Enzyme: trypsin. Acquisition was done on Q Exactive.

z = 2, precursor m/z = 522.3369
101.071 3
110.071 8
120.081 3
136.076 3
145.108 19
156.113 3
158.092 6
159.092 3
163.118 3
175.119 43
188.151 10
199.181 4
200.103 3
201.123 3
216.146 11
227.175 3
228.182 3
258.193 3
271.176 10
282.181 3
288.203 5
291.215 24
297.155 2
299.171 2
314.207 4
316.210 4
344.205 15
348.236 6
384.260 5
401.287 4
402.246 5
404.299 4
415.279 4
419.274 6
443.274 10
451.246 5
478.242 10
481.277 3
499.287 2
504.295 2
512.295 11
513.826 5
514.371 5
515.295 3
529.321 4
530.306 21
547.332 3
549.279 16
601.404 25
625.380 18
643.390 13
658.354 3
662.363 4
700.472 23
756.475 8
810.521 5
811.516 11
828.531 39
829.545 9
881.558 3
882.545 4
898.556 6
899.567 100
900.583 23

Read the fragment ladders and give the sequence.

For the precursor at m/z 522.3369 in charge state 2+, the neutral mass is 1042.659 Da.

Starting from water plus a proton (19.018), the y series reads from the C-terminus:
y1 175.119: +156.101 = R
y2 288.203: +113.084 = L/I
y3 401.287: +113.084 = L/I
y4 514.371: +113.084 = L/I
y5 601.404: +87.033 = S
y6 700.472: +99.068 = V
y7 828.531: +128.059 = Q
From the last y ion to the intact peptide (MH+): 215.14 = A with the terminal +144.10

Reading the b ions from the N-terminus, with a proton (1.007) as the start:
b1 216.146: +215.139 = A with the terminal +144.10
b2 344.205: +128.059 = Q
b3 443.274: +99.069 = V
b4 530.306: +87.032 = S
b5 643.390: +113.084 = L/I
b6 756.475: +113.085 = L/I
MH+ minus water minus the last b ion: 269.18 = a gap that could be L/I + R

The match is [iTRAQ4plex]-AQVSLLIR (calculated mass 1042.662 Da). The mass differences alone cannot distinguish L from I.

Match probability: 99%
Ions assigned: 175.119 y1, 288.203 y2, 401.287 y3, 514.371 y4, 601.404 y5, 700.472 y6, 828.531 y7, 216.146 b1, 344.205 b2, 443.274 b3, 530.306 b4, 643.390 b5, 756.475 b6, 158.092 y1-NH3, 271.176 y2-NH3, 384.260 y3-NH3, 810.521 y7-H2O, 512.295 b4-H2O, 625.380 b5-H2O, 188.151 a1, 316.210 a2, 415.279 a3, 513.826 precursor-NH3^2+, 199.181 internal LL-CO, 201.123 internal SL, 227.175 internal LL, 314.207 internal SLL, 101.071 Imm-Q, 145.108 whole tag